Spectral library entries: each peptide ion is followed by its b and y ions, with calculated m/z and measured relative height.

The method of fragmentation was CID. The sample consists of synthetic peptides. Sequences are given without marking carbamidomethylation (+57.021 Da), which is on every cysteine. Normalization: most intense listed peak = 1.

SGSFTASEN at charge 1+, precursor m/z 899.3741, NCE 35
- [379.161,0.029] <b4>
- [420.173,0.116] <y4>
- [480.209,0.087] <b5>
- [521.220,0.319] <y5>
- [551.246,0.377] <b6>
- [638.278,0.159] <b7>
- [668.289,0.130] <y6>
- [755.321,0.087] <y7>
- [767.321,1.000] <b8>

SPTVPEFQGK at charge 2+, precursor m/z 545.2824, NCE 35
- [185.092,0.020] <b2>
- [286.140,0.020] <b3>
- [353.182,0.160] <y6^2>
- [385.208,0.180] <b4>
- [479.261,0.020] <y4>
- [501.766,0.050] <y9^2>
- [705.357,1.000] <y6>
- [804.425,0.050] <y7>
- [905.473,0.050] <y8>

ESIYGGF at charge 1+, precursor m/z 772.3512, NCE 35
- [223.108,0.040] <y2>
- [280.129,0.040] <y3>
- [330.166,0.150] <b3>
- [443.193,1.000] <y4>
- [493.229,0.300] <b4>
- [550.251,0.180] <b5>
- [556.277,0.250] <y5>
- [607.272,0.270] <b6>
- [643.309,0.020] <y6>

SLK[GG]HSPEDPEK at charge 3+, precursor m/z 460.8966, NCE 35
- [147.113,0.050] <y1>
- [187.108,0.040] <y3^2>
- [201.123,0.090] <b2>
- [244.621,0.030] <y4^2>
- [290.664,0.030] <b4^2>
- [309.142,0.010] <y5^2>
- [334.180,0.120] <b5^2>
- [357.669,0.270] <y6^2>
- [373.208,1.000] <y3>
- [382.706,0.150] <b6^2>
- [401.185,0.200] <y7^2>
- [443.261,0.690] <b3>
- [447.227,0.440] <b7^2>
- [488.235,0.070] <y4>
- [504.741,0.950] <b8^2>
- [553.267,0.070] <b9^2>
- [580.320,0.120] <b4>
- [590.783,0.620] <y9^2>
- [617.789,0.380] <b10^2>
- [647.325,0.030] <y10^2>
- [667.352,0.070] <b5>
- [714.330,0.130] <y6>
- [893.448,0.010] <b7>

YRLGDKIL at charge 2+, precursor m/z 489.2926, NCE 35
- [245.186,0.083] <y2>
- [367.203,0.042] <b6^2>
- [423.745,1.000] <b7^2>
- [433.256,0.125] <b3>
- [605.304,0.125] <b5>
- [733.399,0.333] <b6>

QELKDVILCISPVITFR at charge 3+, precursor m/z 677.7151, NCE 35
- [258.108,0.020] <b2>
- [268.663,0.020] <y4^2>
- [318.197,0.010] <y5^2>
- [322.187,0.030] <y2>
- [357.195,0.030] <b6^2>
- [366.724,0.320] <y6^2>
- [371.193,0.030] <b3>
- [410.240,0.190] <y7^2>
- [413.737,0.030] <b7^2>
- [423.235,0.090] <y3>
- [466.782,0.070] <y8^2>
- [470.279,0.060] <b8^2>
- [499.287,0.030] <b4>
- [536.319,0.160] <y4>
- [546.797,0.250] <y9^2>
- [550.294,0.330] <b9^2>
- [603.339,0.130] <y10^2>
- [606.836,0.500] <b10^2>
- [614.314,0.210] <b5>
- [635.388,0.120] <y5>
- [650.352,0.600] <b11^2>
- [659.881,0.630] <y11^2>
- [698.879,0.020] <b12^2>
- [709.415,0.120] <y12^2>
- [713.383,0.040] <b6>
- [732.440,1.000] <y6>
- [748.413,0.070] <b13^2>
- [804.955,0.030] <b14^2>
- [819.472,0.910] <y7>
- [826.467,0.200] <b7>
- [830.976,0.030] <y14^2>
- [855.479,0.020] <b15^2>
- [887.518,0.060] <y15^2>
- [929.013,0.040] <b16^2>
- [932.556,0.320] <y8>
- [939.551,0.110] <b8>
- [952.040,0.060] <y16^2>
- [1092.587,0.180] <y9>
- [1099.582,0.050] <b9>
- [1205.671,0.020] <y10>
- [1212.666,0.050] <b10>
- [1299.698,0.030] <b11>

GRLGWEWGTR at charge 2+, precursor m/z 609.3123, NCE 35
- [175.119,0.045] <y1>
- [214.130,0.079] <b2>
- [276.167,0.022] <y2>
- [327.214,0.034] <b3>
- [333.188,0.090] <y3>
- [350.182,0.022] <b6^2>
- [384.235,0.034] <b4>
- [417.698,0.034] <y6^2>
- [443.222,0.011] <b7^2>
- [446.209,0.011] <y7^2>
- [471.733,0.022] <b8^2>
- [502.751,0.056] <y8^2>
- [519.267,1.000] <y4>
- [522.257,0.067] <b9^2>
- [570.315,0.315] <b5>
- [580.802,0.112] <y9^2>
- [648.310,0.202] <y5>
- [699.357,0.933] <b6>
- [834.389,0.135] <y6>
- [885.437,0.202] <b7>
- [891.411,0.337] <y7>
- [942.458,0.146] <b8>
- [1004.495,0.416] <y8>
- [1043.506,0.214] <b9>